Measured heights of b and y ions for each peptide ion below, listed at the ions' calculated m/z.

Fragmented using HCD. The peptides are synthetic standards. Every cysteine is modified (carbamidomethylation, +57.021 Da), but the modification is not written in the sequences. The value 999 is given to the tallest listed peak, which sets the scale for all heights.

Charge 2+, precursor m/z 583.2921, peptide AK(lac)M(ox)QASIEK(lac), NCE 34
272.16 679 b2
348.18 428 y2
419.20 117 b3
461.26 150 y3
547.25 82 b4
547.77 162 y8++
548.29 308 y4
618.29 68 b5
619.33 359 y5
747.39 364 y6
894.42 999 y7

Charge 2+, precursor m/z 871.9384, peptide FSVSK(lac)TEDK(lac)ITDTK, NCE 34
147.11 640 y1
235.11 368 b2
248.16 541 y2
363.19 153 y3
464.24 484 y4
577.32 259 y5
777.44 182 y6
892.46 251 y7
1021.50 349 y8
1122.55 999 y9
1322.67 193 y10
1409.70 526 y11

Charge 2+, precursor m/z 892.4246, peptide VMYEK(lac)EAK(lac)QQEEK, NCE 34
147.11 243 y1
231.12 500 b2
276.16 101 y2
394.18 124 b3
405.20 92 y3
533.26 173 y4
661.32 418 y5
861.43 583 y6
932.47 718 y7
1061.51 999 y8
1261.63 541 y9
1390.67 310 y10
1553.73 290 y11

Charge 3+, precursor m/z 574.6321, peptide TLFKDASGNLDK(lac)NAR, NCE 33
175.12 383 y1
215.14 258 b2
616.80 212 y11++
680.84 146 y12++
754.38 999 y13++
774.39 481 b14++
810.92 180 y14++

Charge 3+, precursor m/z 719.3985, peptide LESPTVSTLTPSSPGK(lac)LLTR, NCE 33
175.12 95 y1
243.13 209 b2
276.17 54 y2
330.17 71 b3
389.25 71 y3
427.22 14 b4
428.77 403 y7++
472.28 93 y8++
502.33 124 y4
528.27 18 b5
564.32 246 y10++
614.85 32 y11++
627.33 97 b6
714.37 16 b7
759.47 146 y6
815.41 47 b8
856.53 768 y7
928.50 20 b9
943.56 246 y8
1029.55 30 b10
1030.59 261 y9
1127.64 999 y10
1228.69 148 y11
1341.77 30 y12
1529.85 36 y14

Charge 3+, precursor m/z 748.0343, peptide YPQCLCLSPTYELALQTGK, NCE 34
147.11 840 y1
204.13 620 y2
305.18 655 y3
433.24 256 y4
546.32 577 y5
610.83 268 y11++
617.36 999 y6
662.30 429 b5
730.45 722 y7
822.33 297 b6
859.49 520 y8
935.41 484 b7
1022.44 545 b8
1022.55 518 y9
1123.60 272 y10
1220.65 296 y11

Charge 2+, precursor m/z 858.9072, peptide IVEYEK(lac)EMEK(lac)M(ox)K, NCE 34
147.11 468 y1
213.16 999 b2
294.15 264 y2
342.20 374 b3
494.26 425 y3
623.31 307 y4
754.35 437 y5
834.42 112 b6
883.39 577 y6
1083.51 302 y7
1212.55 252 y8
1375.61 377 y9
1504.65 204 y10

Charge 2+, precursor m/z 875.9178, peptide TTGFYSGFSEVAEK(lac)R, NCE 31
175.12 477 y1
203.10 410 b2
260.12 300 b3
375.24 259 y2
407.19 258 b4
504.28 189 y3
519.27 91 y8++
570.26 79 b5
575.31 192 y4
657.29 22 b6
672.83 32 y11++
674.38 229 y5
746.36 23 y12++
803.43 188 y6
861.38 68 b8
890.46 795 y7
1037.53 216 y8
1094.55 451 y9
1181.58 999 y10
1344.64 511 y11
1491.71 7 y12
1548.73 140 y13